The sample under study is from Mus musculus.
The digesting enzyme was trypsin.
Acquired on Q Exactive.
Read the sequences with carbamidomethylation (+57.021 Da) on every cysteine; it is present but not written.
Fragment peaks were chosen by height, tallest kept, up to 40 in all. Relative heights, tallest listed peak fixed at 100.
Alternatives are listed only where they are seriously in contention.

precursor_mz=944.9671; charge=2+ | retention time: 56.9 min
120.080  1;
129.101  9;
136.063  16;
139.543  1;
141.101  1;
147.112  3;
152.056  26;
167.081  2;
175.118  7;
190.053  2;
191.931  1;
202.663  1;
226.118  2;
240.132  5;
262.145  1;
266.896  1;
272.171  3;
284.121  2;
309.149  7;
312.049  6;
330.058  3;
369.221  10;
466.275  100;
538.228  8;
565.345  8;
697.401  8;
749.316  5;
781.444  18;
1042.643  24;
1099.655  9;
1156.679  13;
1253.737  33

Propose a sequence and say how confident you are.
GGDPAAS[Phospho]PGGPPLGLVPPPR 0.99

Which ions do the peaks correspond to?
175.118 → y1
240.132 → PAA internal
272.171 → y2
284.121 → DPA internal
369.221 → y3
466.275 → y4
538.228 → b7-H3PO4
565.345 → y5
697.401 → y15-H3PO4(2+)
749.316 → b10-H3PO4
781.444 → y17-H3PO4(2+)
1042.643 → y10
1099.655 → y11
1156.679 → y12
1253.737 → y13

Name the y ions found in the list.
y1, y2, y3, y4, y5, y10, y11, y12 and y13.

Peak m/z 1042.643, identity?
For m/z 1042.643, the assignment is y10: the last 10 residues (PPLGLVPPPR), charge 1+.